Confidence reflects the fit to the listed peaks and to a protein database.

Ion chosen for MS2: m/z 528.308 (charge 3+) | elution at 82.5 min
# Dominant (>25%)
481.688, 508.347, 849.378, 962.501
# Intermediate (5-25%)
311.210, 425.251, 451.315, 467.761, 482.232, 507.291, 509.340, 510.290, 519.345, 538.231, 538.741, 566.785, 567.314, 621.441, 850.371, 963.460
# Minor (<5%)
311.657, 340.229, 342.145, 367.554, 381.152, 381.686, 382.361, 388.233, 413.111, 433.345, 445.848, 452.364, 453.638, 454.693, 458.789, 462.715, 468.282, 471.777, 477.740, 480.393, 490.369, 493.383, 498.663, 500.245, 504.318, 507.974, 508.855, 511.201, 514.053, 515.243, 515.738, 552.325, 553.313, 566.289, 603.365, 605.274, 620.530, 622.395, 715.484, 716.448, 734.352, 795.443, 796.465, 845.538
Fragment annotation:
y1 +K(tmtpro) 451.32
y2 +G 508.35
y3 +L 621.44
y3²⁺ 311.21
y5²⁺ +DI 425.25
b3 +(tmtpro)-QWD 734.35
b4 +D 849.38
b5 +I 962.50
y7-NH3²⁺ 567.31
b4 13C 850.37
Best match: (tmtpro)-QWDDILGK(tmtpro) - 0.99
Calculated mass: 1581.9012 Da
Explained intensity: 45%
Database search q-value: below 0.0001
Neutral mass: 1581.902 Da

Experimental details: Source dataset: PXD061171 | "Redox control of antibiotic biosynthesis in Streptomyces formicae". The specimen is from Streptomyces formicae. Conditions of this sample: material: whole-cell biomass; medium: SFM agar; time: 5 days growth. Protease: trypsin. Instrument: Orbitrap Eclipse, CID.